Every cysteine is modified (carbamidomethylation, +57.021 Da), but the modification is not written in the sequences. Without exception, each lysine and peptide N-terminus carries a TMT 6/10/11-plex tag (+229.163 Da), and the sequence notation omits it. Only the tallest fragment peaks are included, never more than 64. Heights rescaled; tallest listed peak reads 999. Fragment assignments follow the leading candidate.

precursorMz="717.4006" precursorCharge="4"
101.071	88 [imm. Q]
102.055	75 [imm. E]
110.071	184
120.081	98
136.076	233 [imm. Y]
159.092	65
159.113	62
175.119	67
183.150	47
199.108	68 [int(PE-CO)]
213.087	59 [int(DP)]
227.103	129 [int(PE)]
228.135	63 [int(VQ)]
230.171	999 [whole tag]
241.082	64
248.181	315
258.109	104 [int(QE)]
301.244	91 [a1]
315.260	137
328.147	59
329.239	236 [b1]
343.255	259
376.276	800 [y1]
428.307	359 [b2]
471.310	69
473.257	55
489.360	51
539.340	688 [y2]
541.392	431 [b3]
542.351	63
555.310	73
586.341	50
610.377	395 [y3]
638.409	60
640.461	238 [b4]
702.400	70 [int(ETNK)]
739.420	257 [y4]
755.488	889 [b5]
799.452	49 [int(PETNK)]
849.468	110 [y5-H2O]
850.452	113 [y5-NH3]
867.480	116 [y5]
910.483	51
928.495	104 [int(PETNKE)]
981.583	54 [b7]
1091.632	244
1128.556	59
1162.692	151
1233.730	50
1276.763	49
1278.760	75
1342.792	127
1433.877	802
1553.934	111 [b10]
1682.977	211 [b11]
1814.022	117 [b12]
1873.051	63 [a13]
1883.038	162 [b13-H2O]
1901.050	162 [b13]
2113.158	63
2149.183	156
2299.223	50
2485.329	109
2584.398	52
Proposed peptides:
  VVIVDPETNKEMSVQEAYK (0.99)
Modifications: only the fixed ones; Formula: C119[13C]12H215N26[15N]3O39S; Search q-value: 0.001; Taxon: Homo sapiens; Residues the ladder does not order: P6-E7, T8-K10

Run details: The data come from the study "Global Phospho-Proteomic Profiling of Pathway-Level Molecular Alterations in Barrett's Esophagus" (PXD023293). The sample was sourced from Homo sapiens. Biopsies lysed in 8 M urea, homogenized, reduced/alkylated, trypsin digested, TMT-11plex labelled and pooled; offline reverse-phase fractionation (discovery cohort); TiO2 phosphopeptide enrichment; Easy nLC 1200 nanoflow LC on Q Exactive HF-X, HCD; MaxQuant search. Conditions of this sample: material: esophageal biopsy; multiplexed: Barrett's esophagus, paired adjacent normal and non-Barrett's control biopsies. The digestion used trypsin. Mass spectrometer: Q Exactive HF-X. The peak lists were processed by MaxQuant, which moves fragments of known charge to their 1+ m/z.